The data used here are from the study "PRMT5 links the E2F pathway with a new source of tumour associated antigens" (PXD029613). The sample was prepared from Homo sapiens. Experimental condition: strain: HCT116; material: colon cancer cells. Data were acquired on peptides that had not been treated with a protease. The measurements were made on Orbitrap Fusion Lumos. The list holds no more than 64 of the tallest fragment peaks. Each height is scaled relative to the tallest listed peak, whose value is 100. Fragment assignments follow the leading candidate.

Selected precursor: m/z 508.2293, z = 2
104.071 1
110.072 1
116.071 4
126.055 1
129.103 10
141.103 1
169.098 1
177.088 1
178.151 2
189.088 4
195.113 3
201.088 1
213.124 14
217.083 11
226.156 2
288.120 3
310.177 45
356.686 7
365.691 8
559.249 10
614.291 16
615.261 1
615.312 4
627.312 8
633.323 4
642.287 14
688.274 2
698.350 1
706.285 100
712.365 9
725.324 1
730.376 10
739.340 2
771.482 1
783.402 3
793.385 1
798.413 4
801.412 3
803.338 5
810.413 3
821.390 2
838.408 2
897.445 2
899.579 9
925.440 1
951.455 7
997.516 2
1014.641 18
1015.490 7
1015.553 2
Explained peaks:
m/z 116.071: y1
m/z 189.088: internal ES-CO
m/z 195.113: y2-H2O
m/z 213.124: y2
m/z 217.083: internal ES
m/z 310.177: y3
m/z 559.249: b5
m/z 642.287: b6-CH4SO
m/z 688.274: b6-H2O
m/z 706.285: b6
m/z 739.340: b7-CH4SO
m/z 803.338: b7
Candidates: {"REESGM[+15.9949]PPP": "confident, 99%"}
Elemental formula: C41H66N12O16S; Mass error: +0.0 ppm; Explained intensity: 57%; Bond coverage: 4 of 8; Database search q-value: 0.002; Protein match: Exophilin-5 (EXPH5, Q8NEV8); Residues: 190-198; Protein's organism: Homo sapiens; Order taken from the database: R1-G5